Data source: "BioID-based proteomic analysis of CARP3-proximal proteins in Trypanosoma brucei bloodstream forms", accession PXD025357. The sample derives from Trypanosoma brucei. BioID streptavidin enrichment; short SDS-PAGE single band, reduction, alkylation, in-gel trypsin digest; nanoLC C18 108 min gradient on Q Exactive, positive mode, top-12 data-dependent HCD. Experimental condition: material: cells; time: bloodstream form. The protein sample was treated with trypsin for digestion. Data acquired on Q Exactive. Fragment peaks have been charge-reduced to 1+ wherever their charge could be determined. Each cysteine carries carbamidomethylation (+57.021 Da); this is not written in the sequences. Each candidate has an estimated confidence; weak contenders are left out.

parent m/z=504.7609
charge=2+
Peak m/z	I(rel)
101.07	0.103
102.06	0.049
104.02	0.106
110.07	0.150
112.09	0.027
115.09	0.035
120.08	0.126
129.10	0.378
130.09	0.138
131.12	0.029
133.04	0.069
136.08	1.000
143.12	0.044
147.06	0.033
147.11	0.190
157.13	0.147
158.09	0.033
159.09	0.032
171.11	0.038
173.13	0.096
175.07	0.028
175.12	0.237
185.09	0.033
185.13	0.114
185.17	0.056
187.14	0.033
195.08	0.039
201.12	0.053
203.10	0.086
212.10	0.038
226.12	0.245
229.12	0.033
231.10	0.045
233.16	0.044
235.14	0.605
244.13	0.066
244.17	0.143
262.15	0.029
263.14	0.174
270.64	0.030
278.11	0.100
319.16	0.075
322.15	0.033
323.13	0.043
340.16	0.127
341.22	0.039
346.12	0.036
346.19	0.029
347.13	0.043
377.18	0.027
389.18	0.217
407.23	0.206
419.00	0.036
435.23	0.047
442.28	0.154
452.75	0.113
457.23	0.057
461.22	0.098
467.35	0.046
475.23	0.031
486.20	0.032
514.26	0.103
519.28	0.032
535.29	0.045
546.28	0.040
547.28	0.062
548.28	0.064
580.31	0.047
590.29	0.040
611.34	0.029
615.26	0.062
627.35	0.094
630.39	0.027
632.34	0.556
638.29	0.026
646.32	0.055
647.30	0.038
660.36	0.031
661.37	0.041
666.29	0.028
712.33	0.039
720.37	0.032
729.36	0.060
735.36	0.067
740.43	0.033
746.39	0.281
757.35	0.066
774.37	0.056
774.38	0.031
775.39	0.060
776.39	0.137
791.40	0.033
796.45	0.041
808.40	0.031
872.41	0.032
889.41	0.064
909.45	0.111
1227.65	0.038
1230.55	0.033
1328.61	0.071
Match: VYNPQYPK (prob. 0.99)
Mods: none; Formula: C48H69N11O13; Precursor error: -0.4 ppm; Intensity explained: 47%; Bond coverage: 7 of 7; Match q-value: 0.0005; Protein: RING-type domain-containing protein (Tb10.389.0570, Q388V2); Species: Trypanosoma brucei; Residues the ladder does not order: none
Fragment ions: 101.07 imm(Q), 129.10 y1-H2O, 130.09 y1-NH3, 136.08 imm(Y), 147.11 y1, 235.14 a2, 244.17 y2, 263.14 b2, 340.16 internal-NPQ, 377.18 b3, 389.18 internal-PQY, 407.23 y3, 535.29 y4, 632.34 y5, 729.36 y6-NH3, 746.39 y6, 909.45 y7